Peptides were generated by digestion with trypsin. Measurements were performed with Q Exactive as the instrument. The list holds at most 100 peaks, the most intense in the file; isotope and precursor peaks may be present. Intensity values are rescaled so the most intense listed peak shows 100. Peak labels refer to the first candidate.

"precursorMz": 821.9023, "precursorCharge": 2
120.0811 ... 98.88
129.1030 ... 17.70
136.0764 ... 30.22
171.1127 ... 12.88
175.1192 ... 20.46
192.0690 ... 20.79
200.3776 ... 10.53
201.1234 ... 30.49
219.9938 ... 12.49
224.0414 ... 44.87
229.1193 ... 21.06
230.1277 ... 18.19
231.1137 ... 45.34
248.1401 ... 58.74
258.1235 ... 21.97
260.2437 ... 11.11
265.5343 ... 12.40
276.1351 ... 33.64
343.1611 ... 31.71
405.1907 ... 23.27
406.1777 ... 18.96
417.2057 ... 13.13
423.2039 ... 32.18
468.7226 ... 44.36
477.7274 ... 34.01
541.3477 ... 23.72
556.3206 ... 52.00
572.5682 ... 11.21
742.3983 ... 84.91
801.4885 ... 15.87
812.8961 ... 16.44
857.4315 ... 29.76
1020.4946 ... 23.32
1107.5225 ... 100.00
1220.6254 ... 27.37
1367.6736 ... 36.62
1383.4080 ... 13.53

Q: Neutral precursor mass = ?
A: 1641.790 Da, obtained as 2 × (m/z − 1.00728).

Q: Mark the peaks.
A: 175.1192 [y1 +R], 556.3206 [y5], 742.3983 [y6 +W], 857.4315 [y7 +D], 1020.4946 [y8 +Y], 1107.5225 [y9 +S], 1367.6736 [y11 +FL], 276.1351 [b2 +QF], 423.2039 [b3 +F], 258.1235 [b2-H2O], 405.1907 [b3-H2O], 406.1777 [b3-NH3], 248.1401 [a2], 812.8961 [parent-H2O^2], 201.1234 [int. LS], 120.0811 [immonium F], 136.0764 [immonium Y]

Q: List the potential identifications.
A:
* QFFLSYDWPGNIR | 99%

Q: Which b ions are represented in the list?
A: b2 and b3.

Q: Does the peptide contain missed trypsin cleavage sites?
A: No missed cleavages.